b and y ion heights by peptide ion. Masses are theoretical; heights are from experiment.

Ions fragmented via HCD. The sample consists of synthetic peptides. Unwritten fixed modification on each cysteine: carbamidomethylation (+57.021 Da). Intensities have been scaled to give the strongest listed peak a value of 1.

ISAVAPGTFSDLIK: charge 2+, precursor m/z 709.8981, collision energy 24
147.113 0.029 <y1>, 201.123 0.076 <b2>, 260.197 0.010 <y2>, 272.160 0.142 <b3>,
371.229 0.159 <b4>, 373.281 0.008 <y3>, 442.266 0.204 <b5>, 489.269 0.151 <y9^2>,
524.787 0.107 <y10^2>, 539.319 0.009 <b6>, 575.340 0.008 <y5>, 596.340 0.007 <b7>,
609.840 0.018 <y12^2>, 653.356 0.018 <y13^2>, 722.408 0.017 <y6>, 823.456 0.011 <y7>,
844.456 0.008 <b9>, 880.477 0.039 <y8>, 977.530 1.000 <y9>, 1048.567 0.379 <y10>,
1147.636 0.065 <y11>, 1218.673 0.043 <y12>, 1305.705 0.026 <y13>

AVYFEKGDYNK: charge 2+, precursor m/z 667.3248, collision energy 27
147.113 0.103 <y1>, 171.113 0.232 <b2>, 261.156 0.082 <y2>, 334.176 0.198 <b3>,
424.219 0.172 <y3>, 481.245 0.031 <b4>, 500.740 0.176 <y8^2>, 539.246 0.051 <y4>,
582.272 1.000 <y9^2>, 596.267 0.176 <y5>, 610.287 0.044 <b5>, 631.806 0.166 <y10^2>,
724.362 0.236 <y6>, 853.405 0.345 <y7>, 910.430 0.185 <b8>, 1000.473 0.507 <y8>,
1073.494 0.062 <b9>, 1163.537 0.550 <y9>, 1187.537 0.081 <b10>

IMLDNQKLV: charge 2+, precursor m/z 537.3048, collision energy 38
118.086 0.262 <y1>, 231.170 0.128 <y2>, 245.132 1.000 <b2>, 359.265 0.477 <y3>,
601.367 0.148 <y5>, 716.394 0.268 <y6>, 829.478 0.259 <y7>, 843.439 0.265 <b7>,
960.518 0.158 <y8>

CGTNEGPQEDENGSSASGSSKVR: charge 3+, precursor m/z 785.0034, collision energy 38
175.119 0.354 <y1>, 218.059 0.074 <b2>, 274.187 0.177 <y2>, 319.107 0.099 <b3>,
360.704 0.155 <y7^2>, 396.222 0.055 <y8^2>, 402.282 0.119 <y3>, 439.738 0.089 <y9^2>,
489.314 0.145 <y4>, 511.765 0.109 <y11^2>, 562.193 0.075 <b5>, 576.346 0.141 <y5>,
633.368 0.581 <y6>, 720.400 1.000 <y7>, 791.437 0.551 <y8>, 878.469 0.711 <y9>,
965.501 0.243 <y10>, 1022.523 0.524 <y11>, 1136.565 0.356 <y12>, 1380.635 0.338 <y14>

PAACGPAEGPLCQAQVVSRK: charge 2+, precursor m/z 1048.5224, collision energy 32
169.097 0.202 <b2>, 240.134 0.270 <b3>, 303.214 0.077 <y2>, 390.246 0.430 <y3>,
400.165 0.319 <b4>, 457.186 0.101 <b5>, 489.314 0.413 <y4>, 588.383 0.210 <y5>,
625.276 0.232 <b7>, 716.441 0.097 <y6>, 754.319 0.614 <b8>, 787.478 0.224 <y7>,
811.340 0.119 <b9>, 820.433 0.344 <y15^2>, 848.944 0.278 <y16^2>, 928.959 0.526 <y17^2>,
964.477 0.682 <y18^2>, 975.470 0.092 <b19^2>, 999.996 0.246 <y19^2>, 1021.477 0.084 <b11>,
1075.568 0.215 <y9>, 1285.704 0.391 <y11>, 1342.726 1.000 <y12>, 1471.769 0.246 <y13>,
1639.858 0.114 <y15>, 1696.880 0.117 <y16>

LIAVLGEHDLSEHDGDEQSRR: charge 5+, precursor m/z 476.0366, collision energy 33
175.119 0.301 <y1>, 227.175 0.254 <b2>, 273.659 0.054 <y4^2>, 298.213 0.198 <b3>,
338.180 0.362 <y5^2>, 367.167 0.128 <y9^3>, 424.204 0.607 <y7^2>, 481.718 0.258 <y8^2>,
515.229 0.086 <y13^3>, 550.247 0.138 <y9^2>, 560.916 0.762 <y14^3>, 603.930 0.090 <y15^3>,
614.769 0.055 <y10^2>, 622.937 0.758 <y16^3>, 658.285 0.327 <y11^2>, 660.632 1.000 <y17^3>,
693.654 0.115 <y18^3>, 714.827 0.443 <y12^2>, 772.340 0.569 <y13^2>, 840.870 0.150 <y14^2>,
847.402 0.065 <y7>, 933.902 0.119 <y16^2>

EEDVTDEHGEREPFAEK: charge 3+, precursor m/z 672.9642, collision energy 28
147.113 0.112 <y1>, 259.092 0.066 <b2>, 276.155 0.045 <y2>, 347.193 0.047 <y3>,
374.119 0.063 <b3>, 438.732 0.013 <y7^2>, 531.764 0.093 <y9^2>, 591.314 0.086 <y5>,
600.294 0.158 <y10^2>, 649.268 0.024 <b11^2>, 664.815 0.225 <y11^2>, 720.356 0.018 <y6>,
722.329 0.316 <y12^2>, 772.852 1.000 <y13^2>, 822.387 0.178 <y14^2>, 876.457 0.016 <y7>,
879.900 0.463 <y15^2>, 935.890 0.033 <b16^2>, 944.421 0.049 <y16^2>, 1005.500 0.010 <y8>,
1062.521 0.057 <y9>, 1297.529 0.010 <b11>

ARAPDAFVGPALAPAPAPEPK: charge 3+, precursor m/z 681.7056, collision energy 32
147.113 0.028 <y1>, 187.108 0.013 <y3^2>, 244.166 0.202 <y2>, 299.183 0.011 <b3>,
319.679 0.064 <y6^2>, 355.198 0.014 <y7^2>, 365.188 0.013 <b7^2>, 403.724 0.105 <y8^2>,
414.722 0.012 <b8^2>, 439.243 0.019 <y9^2>, 443.233 0.088 <b9^2>, 470.261 0.265 <y4>,
491.759 0.128 <b10^2>, 511.262 0.058 <b5>, 527.277 0.106 <b11^2>, 541.298 0.039 <y5>,
579.830 0.015 <y12^2>, 582.299 0.066 <b6>, 583.819 0.051 <b12^2>, 619.338 0.014 <b13^2>,
638.351 0.471 <y6>, 709.388 0.071 <y7>, 729.368 0.231 <b7>, 806.441 1.000 <y8>,
828.436 0.298 <b8>, 877.478 0.254 <y9>, 885.458 0.387 <b9>, 990.562 0.090 <y10>,
1053.548 0.298 <b11>, 1061.599 0.029 <y11>, 1158.652 0.036 <y12>, 1166.632 0.049 <b12>,
1215.673 0.039 <y13>, 1237.669 0.104 <b13>

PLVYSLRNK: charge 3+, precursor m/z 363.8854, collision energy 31
147.113 0.197 <y1>, 211.144 0.350 <b2>, 261.156 0.035 <y2>, 309.190 0.076 <y5^2>,
310.213 0.050 <b3>, 390.722 0.359 <y6^2>, 417.257 0.058 <y3>, 440.256 0.240 <y7^2>,
496.798 0.117 <y8^2>, 530.341 0.141 <y4>, 617.373 0.745 <y5>, 780.436 1.000 <y6>,
879.505 0.095 <y7>

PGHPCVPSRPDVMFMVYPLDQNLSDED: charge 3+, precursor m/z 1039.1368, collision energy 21
263.087 0.051 <y2>, 292.140 0.066 <b3>, 465.146 0.092 <y4>, 494.743 0.043 <b9^2>,
578.230 0.048 <y5>, 692.273 0.063 <y6>, 715.837 0.056 <b13^2>, 789.371 0.183 <b14^2>,
820.332 0.052 <y7>, 854.891 0.184 <b15^2>, 904.426 0.711 <b16^2>, 985.957 1.000 <b17^2>,
988.478 0.045 <b9>, 1091.026 0.099 <b19^2>, 1145.496 0.679 <y10>, 1269.590 0.067 <b22^2>,
1308.559 0.324 <y11>, 1326.132 0.056 <b23^2>, 1407.627 0.060 <y12>